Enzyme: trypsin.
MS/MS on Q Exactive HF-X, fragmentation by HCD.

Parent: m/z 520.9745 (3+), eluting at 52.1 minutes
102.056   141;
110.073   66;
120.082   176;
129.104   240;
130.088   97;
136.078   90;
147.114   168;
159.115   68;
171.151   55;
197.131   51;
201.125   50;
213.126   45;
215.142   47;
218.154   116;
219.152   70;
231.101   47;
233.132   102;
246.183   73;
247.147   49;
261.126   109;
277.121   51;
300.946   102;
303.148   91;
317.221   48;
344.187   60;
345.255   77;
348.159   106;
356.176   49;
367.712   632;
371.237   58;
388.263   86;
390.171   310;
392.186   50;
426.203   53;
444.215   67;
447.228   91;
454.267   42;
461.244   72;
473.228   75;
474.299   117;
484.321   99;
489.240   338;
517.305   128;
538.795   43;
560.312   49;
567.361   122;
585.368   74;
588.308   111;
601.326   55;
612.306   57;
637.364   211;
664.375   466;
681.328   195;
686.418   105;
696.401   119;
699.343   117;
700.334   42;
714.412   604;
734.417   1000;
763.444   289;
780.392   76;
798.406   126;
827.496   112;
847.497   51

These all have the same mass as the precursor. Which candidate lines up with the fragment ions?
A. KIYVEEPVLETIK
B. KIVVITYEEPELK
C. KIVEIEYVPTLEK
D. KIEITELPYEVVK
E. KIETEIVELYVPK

The answer is D. b and y ion matches: 1 for A, 1 for B, 2 for C, 12 for D and 4 for E.

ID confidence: 99%
Matched peaks: Imm-E 102.056, y1-H2O 129.104, y1-NH3 130.088, Imm-Y 136.078, y1 147.114, IT-H2O internal 197.131, IT internal 215.142, TE internal 231.101, PY-CO internal 233.132, y2 246.183, PY internal 261.126, EIT internal 344.187, y3 345.255, y6 2+ 367.712, b3 371.237, PYE internal 390.171, YEV internal 392.186, b8-NH3 2+ 454.267, EITE internal 473.228, y4 474.299, b4 484.321, PYEV internal 489.240, b5-H2O 567.361, b5 585.368, PYEVV internal 588.308, y5 637.364, a6 686.418, b6-H2O 696.401, b6 714.412, y6 734.417, b7 827.496, y7 847.497